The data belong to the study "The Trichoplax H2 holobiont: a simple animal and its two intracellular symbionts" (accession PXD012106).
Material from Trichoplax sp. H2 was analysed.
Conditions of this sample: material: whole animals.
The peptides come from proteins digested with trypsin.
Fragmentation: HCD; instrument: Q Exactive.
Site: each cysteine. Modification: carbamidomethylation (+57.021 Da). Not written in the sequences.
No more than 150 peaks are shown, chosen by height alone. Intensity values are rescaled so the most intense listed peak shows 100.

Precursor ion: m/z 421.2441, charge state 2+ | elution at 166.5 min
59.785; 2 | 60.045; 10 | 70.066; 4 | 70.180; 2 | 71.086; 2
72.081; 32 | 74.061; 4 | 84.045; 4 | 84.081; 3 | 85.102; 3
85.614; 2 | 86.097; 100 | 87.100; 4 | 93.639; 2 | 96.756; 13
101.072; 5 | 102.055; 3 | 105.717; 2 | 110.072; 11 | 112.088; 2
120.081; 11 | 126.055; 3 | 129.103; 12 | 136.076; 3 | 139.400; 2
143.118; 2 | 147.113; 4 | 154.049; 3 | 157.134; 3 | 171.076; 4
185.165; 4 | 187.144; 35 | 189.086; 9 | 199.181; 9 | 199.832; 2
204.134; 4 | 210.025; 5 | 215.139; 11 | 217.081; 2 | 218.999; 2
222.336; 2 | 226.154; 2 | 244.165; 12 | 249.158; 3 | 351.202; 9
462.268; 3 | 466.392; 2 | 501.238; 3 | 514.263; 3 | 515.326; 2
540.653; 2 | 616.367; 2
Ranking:
  TLIYFGK: 99%
Mods: none
Precursor error: -1.1 ppm
From protein: long-chain-fatty-acid--CoA ligase (TRIADDRAFT_36885, B3RIX4)
Observed mass: 840.474 Da
Residues whose order the peaks leave open: T1-L2
Fragment ions:
a1: 74.061
K-NH3 immonium: 84.081
L/I immonium: 86.097
L/I immonium 13C: 87.100
F immonium: 120.081
y1-H2O: 129.103
Y immonium: 136.076
y1: 147.113
a2: 187.144
y2: 204.134
b2: 215.139
y3: 351.202
y4: 514.263